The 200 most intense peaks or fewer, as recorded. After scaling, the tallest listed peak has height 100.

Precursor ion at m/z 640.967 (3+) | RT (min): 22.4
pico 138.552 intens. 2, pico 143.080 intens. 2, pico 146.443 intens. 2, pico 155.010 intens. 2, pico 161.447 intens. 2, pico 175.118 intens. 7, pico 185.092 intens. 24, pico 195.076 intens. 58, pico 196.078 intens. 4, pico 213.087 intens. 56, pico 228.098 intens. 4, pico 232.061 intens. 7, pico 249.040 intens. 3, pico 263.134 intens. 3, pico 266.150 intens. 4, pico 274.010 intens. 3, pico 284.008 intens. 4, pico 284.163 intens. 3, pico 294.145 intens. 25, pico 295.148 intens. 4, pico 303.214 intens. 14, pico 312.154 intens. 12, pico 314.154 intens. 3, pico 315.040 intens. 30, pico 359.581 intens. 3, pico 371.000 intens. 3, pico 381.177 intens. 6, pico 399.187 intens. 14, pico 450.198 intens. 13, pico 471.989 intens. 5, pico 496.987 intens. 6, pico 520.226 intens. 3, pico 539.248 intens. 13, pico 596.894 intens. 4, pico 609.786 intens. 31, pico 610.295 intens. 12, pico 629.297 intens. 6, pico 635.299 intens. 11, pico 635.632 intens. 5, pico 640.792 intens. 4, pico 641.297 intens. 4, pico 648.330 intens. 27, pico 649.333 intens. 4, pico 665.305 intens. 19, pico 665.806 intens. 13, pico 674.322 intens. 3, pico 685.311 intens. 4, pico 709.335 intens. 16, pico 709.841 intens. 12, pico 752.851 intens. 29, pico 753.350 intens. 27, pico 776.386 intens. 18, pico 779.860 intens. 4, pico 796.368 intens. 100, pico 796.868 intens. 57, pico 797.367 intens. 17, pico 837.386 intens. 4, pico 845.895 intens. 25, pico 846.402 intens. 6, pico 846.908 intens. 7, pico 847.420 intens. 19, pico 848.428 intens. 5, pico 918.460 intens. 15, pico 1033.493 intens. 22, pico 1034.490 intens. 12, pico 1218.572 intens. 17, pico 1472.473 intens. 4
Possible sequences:
* (+42.01)-TSVSSAQGQDAAQSEEKR | very high
Modified residues: acetylation on the N-terminus; Molecular formula: C75H125N25O34; From protein: Cornulin (CRNN, Q9UBG3); Species: Homo sapiens; Precursor neutral mass: 1919.879 Da; Residues whose order the peaks leave open: T1-S2, A6-Q7, G8-Q9, S14-E16
Peak annotations:
143.08  int AA
175.12  y1
213.09  b2-H2O
303.21  y2
312.15  b3-H2O
399.19  b4-H2O
609.79  y11^2+
648.33  y5
649.33  y5 13C
665.31  y12-NH3^2+
665.81  y12-NH3^2+ 13C
685.31  b7-H2O
709.34  y13^2+
709.84  y13^2+ 13C
752.85  y14^2+
753.35  y14^2+ 13C
776.39  y6
796.37  y15^2+
796.87  y15^2+ 13C
797.37  y15^2+ 13C2
837.39  y16-NH3^2+
845.90  y16^2+
846.40  y16^2+ 13C
846.91  y16^2+ 13C2
847.42  y7
848.43  y7 13C
918.46  y8
1033.49  y9
1034.49  y9 13C
1218.57  y11

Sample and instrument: The material is from Homo sapiens. Fragmentation mode: HCD.